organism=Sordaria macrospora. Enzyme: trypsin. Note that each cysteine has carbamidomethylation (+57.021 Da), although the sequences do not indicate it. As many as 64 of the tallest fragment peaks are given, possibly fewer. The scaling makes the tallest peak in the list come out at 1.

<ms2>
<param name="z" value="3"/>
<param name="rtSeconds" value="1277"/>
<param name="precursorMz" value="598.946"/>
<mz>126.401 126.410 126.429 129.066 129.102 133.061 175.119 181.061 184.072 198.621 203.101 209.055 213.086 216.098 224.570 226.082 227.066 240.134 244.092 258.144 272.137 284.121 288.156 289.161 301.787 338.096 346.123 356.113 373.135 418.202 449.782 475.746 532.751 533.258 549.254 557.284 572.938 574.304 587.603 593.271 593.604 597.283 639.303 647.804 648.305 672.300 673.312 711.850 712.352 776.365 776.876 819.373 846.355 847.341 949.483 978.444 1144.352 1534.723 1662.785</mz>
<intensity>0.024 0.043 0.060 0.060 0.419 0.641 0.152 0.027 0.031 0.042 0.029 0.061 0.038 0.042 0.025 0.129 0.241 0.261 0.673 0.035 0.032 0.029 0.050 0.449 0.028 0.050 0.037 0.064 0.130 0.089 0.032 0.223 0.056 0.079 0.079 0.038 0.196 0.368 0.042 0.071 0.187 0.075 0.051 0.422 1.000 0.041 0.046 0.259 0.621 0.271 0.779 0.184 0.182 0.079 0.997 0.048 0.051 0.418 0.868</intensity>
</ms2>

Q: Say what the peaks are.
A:
y1: 175.119
y2: 289.161
y3: 418.202
y4: 574.304
y7: 949.483
y9^2+: 597.283
y10^2+: 647.804
y11^2+: 711.850
y12^2+: 776.365
b2: 244.092
b3: 373.135
y2-NH3: 272.137
y4-NH3: 557.284
y5-NH3: 672.300
y6-NH3: 819.373
y12-NH3: 1534.723
b2-H2O: 226.082
b2-NH3: 227.066
a2: 216.098
parent-NH3^3+: 593.271
int EK-H2O: 240.134
int EK: 258.144
int TED: 346.123

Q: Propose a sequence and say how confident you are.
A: DQEKTEDLFDRENR
Reliability: 0.99

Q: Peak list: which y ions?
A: y1, y2, y3, y4, y7, y9, y10, y11 and y12.